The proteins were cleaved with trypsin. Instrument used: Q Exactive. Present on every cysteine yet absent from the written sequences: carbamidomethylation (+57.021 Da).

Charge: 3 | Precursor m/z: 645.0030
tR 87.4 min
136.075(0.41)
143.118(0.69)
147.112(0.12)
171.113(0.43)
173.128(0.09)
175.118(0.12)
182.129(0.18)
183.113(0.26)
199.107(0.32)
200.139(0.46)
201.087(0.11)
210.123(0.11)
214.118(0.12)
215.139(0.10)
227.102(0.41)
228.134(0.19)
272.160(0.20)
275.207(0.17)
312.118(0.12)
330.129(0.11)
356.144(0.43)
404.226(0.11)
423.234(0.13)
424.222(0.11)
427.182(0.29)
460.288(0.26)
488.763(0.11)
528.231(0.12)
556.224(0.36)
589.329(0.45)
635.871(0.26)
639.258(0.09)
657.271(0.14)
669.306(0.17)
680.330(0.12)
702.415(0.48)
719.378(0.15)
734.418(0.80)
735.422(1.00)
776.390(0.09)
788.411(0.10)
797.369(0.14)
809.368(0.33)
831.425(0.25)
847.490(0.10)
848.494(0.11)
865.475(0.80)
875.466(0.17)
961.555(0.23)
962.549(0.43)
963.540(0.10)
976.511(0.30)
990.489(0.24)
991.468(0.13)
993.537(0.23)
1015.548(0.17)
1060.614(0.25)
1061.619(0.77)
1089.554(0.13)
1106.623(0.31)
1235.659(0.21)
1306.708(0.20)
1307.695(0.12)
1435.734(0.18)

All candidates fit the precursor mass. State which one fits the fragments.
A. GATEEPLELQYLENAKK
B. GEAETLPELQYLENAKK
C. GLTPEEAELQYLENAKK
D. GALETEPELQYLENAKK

C, that is, GLTPEEAELQYLENAKK. Matched b and y ions: 9 for A, 9 for B, 14 for C and 9 for D.

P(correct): 99%
Ion assignments:
- 136.075: immonium Y
- 143.118: a2
- 147.112: y1
- 171.113: b2
- 272.160: b3
- 275.207: y2
- 312.118: internal-EEA-H2O
- 330.129: internal-EEA
- 356.144: internal-PEE
- 427.182: internal-PEEA
- 460.288: y4
- 488.763: y8-NH3²⁺
- 556.224: internal-PEEAE
- 589.329: y5
- 669.306: internal-PEEAEL
- 680.330: b7-H2O
- 702.415: y6
- 809.368: b8-H2O
- 831.425: y14²⁺
- 865.475: y7
- 976.511: y8-NH3
- 993.537: y8
- 1106.623: y9
- 1235.659: y10
- 1306.708: y11
- 1435.734: y12